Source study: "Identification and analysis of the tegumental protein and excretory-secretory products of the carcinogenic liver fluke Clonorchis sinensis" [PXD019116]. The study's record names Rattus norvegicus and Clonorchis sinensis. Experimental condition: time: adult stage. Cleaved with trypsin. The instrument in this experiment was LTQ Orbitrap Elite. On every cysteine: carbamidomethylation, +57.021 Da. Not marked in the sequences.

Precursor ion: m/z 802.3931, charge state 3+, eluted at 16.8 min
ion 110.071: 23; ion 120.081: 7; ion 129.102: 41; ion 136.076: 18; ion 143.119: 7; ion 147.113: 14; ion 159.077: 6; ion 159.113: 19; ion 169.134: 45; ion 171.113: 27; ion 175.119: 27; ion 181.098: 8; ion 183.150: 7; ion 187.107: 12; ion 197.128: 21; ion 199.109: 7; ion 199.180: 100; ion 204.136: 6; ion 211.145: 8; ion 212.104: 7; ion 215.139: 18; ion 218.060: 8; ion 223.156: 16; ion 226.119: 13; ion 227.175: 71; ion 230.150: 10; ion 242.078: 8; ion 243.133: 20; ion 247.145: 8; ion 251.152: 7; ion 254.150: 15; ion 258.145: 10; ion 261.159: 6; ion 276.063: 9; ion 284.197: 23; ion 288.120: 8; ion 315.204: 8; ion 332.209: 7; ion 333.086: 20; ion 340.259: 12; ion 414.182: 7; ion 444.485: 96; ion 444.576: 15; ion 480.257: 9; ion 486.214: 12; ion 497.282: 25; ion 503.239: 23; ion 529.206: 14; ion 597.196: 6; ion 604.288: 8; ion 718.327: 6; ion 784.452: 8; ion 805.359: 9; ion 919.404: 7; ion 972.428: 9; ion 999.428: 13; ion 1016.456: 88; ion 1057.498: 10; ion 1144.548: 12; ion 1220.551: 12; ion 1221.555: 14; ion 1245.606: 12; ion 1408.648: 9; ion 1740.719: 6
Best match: LILEPVGCDYTKPNSNTPACR 99%
Modifications: only the fixed ones; Chemical formula: C102H165N29O34S2; Precursor mass error: +2.5 ppm; Intensity explained: 43%; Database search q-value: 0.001; Specificity: one end was not made by the enzyme
Peak annotations: 136.08 -> immonium Y, 175.12 -> y1, 199.18 -> a2, 227.18 -> b2, 254.15 -> int PVG, 333.09 -> int GCD, 340.26 -> b3, 414.18 -> int PVGC, 486.21 -> y4-NH3, 503.24 -> y4, 529.21 -> int PVGCD, 604.29 -> y5, 718.33 -> y6, 805.36 -> y7, 919.40 -> y8, 999.43 -> y9-NH3, 1016.46 -> y9, 1144.55 -> y10, 1245.61 -> y11, 1408.65 -> y12, 1740.72 -> y15